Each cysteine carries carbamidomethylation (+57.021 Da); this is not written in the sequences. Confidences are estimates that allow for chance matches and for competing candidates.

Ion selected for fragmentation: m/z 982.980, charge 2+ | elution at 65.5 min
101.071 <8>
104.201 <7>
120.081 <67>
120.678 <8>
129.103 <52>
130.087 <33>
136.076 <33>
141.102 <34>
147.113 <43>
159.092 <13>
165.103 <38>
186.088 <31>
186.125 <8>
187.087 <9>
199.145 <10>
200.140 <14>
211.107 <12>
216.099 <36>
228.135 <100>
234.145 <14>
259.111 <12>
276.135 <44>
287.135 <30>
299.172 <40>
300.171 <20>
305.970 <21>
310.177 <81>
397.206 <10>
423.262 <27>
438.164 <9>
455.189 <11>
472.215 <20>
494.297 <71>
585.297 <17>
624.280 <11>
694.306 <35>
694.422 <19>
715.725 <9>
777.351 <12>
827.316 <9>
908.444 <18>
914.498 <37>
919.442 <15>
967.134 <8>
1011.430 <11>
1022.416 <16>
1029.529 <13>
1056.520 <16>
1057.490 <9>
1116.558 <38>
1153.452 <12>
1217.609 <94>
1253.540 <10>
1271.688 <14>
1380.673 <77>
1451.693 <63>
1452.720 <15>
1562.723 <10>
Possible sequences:
  INASQAYTSDGYSIAIYK, high
Formula: C88H133N21O30
Calculated mass: 1963.9527 Da
Explained intensity: 59%
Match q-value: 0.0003
Measured neutral mass: 1963.945 Da
Order taken from the database: I1-N2, S4-A6, G11-Y12, S13-I14
Peak identities:
101.071 → imm Q
129.103 → y1-H2O
130.087 → y1-NH3
136.076 → imm Y
147.113 → y1
186.088 → int. NA
200.140 → a2
211.107 → b2-NH3
216.099 → int. SQ
228.135 → b2
287.135 → int. ASQ
299.172 → b3
310.177 → y2
423.262 → y3
494.297 → y4
585.297 → b6
694.422 → y6
914.498 → y8
1029.529 → y9
1116.558 → y10
1217.609 → y11
1253.540 → b12-H2O
1380.673 → y12

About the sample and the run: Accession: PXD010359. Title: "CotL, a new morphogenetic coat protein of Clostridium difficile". The sample is from Clostridioides difficile 630. The sample: strain: 630; material: spores; extract: total spore proteins, urea 8 M. The digest was prepared with trypsin. Instrument used: Q Exactive HF. Fragmentation used: HCD.